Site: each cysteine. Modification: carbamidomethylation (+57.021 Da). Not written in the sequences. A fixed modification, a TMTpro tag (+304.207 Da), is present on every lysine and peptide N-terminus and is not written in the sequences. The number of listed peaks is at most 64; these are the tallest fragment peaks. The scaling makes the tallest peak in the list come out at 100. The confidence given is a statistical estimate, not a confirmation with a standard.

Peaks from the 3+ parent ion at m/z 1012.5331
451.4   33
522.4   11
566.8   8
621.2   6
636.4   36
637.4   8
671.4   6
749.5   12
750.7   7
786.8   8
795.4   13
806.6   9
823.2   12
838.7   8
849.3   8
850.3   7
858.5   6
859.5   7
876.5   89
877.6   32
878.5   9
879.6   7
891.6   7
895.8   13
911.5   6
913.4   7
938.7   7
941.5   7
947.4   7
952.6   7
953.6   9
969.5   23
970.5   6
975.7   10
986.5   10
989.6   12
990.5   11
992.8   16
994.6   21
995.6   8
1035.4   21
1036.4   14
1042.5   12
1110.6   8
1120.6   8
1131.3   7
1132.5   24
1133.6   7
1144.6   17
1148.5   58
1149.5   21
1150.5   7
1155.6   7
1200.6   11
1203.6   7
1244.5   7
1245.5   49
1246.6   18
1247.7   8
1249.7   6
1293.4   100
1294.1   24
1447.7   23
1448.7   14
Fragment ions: 451.4 is y1 +K, 522.4 is y2 +A, 636.4 is y3 +N, 749.5 is y4 +L, 878.5 is y5 +E, 1120.6 is y7 +LE, 1249.7 is y8 +E, 838.7 is y12²⁺, 895.8 is y13²⁺ +N[Deamidated], 952.6 is y14²⁺ +I, 806.6 is b4, 969.5 is b5 +Y, 1132.5 is b6 +Y, 1245.5 is b7 +I, 1447.7 is b9 +N[Deamidated]S, 1200.6 is b17²⁺, 1293.4 is b19²⁺ +NA, 989.6 is y6-H2O, 941.5 is a5, 637.4 is y3 isotope, 750.7 is y4 isotope, 970.5 is b5 isotope, 1133.6 is b6 isotope, 1246.6 is b7 isotope, 1448.7 is b9 isotope
Peptide candidates:
#1 LCDLYYIN[Deamidated]SPELELEELNAK (confidence 80%)
#2 something unlisted (confidence 20%)
Measured neutral mass: 3034.577 Da

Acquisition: The sample was taken from Homo sapiens. Recorded for this sample: material: retina (macular punch inferior to fovea); mixed in multiplex: post-mortem interval 12 h and 18 h, 7 donors; fraction: high pH fraction 25% acetonitrile. The peptides result from digestion with trypsin. Instrument and fragmentation method: Orbitrap Eclipse, CID. Fragment masses are of low resolution, good to about 0.5 m/z.